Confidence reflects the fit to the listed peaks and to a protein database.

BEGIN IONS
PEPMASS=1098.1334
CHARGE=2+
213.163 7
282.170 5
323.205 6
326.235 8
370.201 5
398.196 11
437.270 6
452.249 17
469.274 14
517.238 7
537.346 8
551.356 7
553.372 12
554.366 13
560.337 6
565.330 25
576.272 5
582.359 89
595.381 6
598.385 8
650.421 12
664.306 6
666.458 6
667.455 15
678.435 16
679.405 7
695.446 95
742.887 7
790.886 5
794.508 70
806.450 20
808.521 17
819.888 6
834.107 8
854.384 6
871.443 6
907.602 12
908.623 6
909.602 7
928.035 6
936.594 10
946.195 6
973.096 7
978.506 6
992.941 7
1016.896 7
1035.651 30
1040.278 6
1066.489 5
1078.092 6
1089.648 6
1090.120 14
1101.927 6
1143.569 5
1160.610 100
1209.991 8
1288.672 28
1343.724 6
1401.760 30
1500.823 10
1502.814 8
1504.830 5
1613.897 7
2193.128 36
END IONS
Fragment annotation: y6 = 806.450 | y9 +PEQ = 1160.610 | y10 +Q = 1288.672 | y11 +L = 1401.760 | y12 +V = 1500.823 | y13 +L = 1613.897 | y15(2+) +QL = 928.035 | b2 +VL = 213.163 | b4 +QQ = 469.274 | b5 +L = 582.359 | b6 +L = 695.446 | b7 +V = 794.508 | b8 +L = 907.602 | b9 +Q = 1035.651 | y9-NH3 = 1143.569 | b3-H2O = 323.205 | b4-NH3 = 452.249 | b5-NH3 = 565.330 | a5 = 554.366 | a6 = 667.455
Putative peptide: VLQQLLVLQPEQQLNIYR (99%)
Modified residues: none; Monoisotopic mass: 2194.2474 Da; Precursor error: +2.2 ppm; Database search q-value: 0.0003; From protein: Phosphatidate cytidylyltransferase 1 (Cds1, P98191); Observed mass: 2194.252 Da; Order not shown by the fragments: V1-L2, P10-Q12, Q13-R18

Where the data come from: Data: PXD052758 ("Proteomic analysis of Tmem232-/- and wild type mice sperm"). organism=Mus musculus. Proteolysis was carried out with trypsin. Mass spectrometer: timsTOF Pro. Note that fragments of known charge are reported as if singly charged.